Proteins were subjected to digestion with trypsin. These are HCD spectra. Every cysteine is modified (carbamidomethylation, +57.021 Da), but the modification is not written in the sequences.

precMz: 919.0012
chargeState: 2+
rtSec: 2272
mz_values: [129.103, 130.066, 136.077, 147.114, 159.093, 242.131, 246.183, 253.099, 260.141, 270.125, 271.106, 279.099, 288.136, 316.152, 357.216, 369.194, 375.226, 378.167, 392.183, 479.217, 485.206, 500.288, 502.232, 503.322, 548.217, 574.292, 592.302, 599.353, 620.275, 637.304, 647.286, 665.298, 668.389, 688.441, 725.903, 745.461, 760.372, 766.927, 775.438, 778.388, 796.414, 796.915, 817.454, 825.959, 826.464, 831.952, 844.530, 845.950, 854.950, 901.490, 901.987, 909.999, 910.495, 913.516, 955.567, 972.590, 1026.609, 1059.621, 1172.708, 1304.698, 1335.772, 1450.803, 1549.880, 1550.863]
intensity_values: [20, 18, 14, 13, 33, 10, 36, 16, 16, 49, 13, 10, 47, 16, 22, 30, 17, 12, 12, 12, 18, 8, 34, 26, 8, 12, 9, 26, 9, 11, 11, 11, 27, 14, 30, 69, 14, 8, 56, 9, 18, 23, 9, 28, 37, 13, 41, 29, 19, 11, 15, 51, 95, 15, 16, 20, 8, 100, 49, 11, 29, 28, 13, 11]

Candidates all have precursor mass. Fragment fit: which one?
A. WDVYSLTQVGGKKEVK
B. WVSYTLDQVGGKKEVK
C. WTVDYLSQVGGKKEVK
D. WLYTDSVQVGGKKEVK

Answer C: WTVDYLSQVGGKKEVK.

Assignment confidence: high
Annotation:
y1	147.114
y2	246.183
y3	375.226
y4	503.322
y6	688.441
y7	745.461
y8	844.530
y9	972.590
y10	1059.621
y11	1172.708
y12	1335.772
y12++	668.389
y13	1450.803
y13++	725.903
y14	1549.880
y14++	775.438
y15++	825.959
b2	288.136
b4	502.232
b5	665.298
b6	778.388
b14++	796.414
b15++	845.950
y1-H2O	129.103
y3-H2O	357.216
y9-NH3	955.567
y14-NH3++	766.927
y15-NH3++	817.454
b2-H2O	270.125
b3-H2O	369.194
b5-H2O	647.286
b6-H2O	760.372
a2	260.141
a5	637.304
precursor-H2O++	909.999
precursor-NH3++	910.495
int. DY	279.099
int. TVD	316.152
int. VDY	378.167
int. DYL	392.183
int. TVDY	479.217
immonium Y	136.077
immonium W	159.093
b14++ M+1	796.915
y15++ M+1	826.464